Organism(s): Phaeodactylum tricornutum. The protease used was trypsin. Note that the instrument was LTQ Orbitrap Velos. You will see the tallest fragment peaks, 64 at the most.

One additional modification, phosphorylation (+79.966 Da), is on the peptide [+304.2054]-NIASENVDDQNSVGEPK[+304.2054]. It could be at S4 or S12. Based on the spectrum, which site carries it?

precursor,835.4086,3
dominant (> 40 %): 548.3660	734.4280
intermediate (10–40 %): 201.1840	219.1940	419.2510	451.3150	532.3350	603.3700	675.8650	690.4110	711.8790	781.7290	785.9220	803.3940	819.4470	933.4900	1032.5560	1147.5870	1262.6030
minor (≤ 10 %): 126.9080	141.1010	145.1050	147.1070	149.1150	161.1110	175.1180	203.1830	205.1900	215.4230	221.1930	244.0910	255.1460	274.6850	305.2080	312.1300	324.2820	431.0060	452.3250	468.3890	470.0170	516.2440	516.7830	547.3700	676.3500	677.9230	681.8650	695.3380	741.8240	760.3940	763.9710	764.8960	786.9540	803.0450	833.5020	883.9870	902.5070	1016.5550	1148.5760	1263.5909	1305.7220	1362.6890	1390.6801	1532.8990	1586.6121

So it is S12: [+304.2054]-NIASENVDDQNS[+79.9663]VGEPK[+304.2054]. S12 fits b5 at 819.4470, b6 at 933.4900 and b7 at 1032.5560; the alternative, S4, fails to.

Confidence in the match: 0.99
Peak labels: 451.3150 y1, 548.3660 y2, 274.6850 y2(2+), 734.4280 y4, 833.5020 y5, 419.2510 b1, 532.3350 b2, 603.3700 b3, 690.4110 b4, 819.4470 b5, 933.4900 b6, 1032.5560 b7, 1147.5870 b8, 1262.6030 b9, 1390.6801 b10, 902.5070 y6-H3PO4, 1016.5550 y7-H3PO4, 244.0910 int. EN, 305.2080 tag ion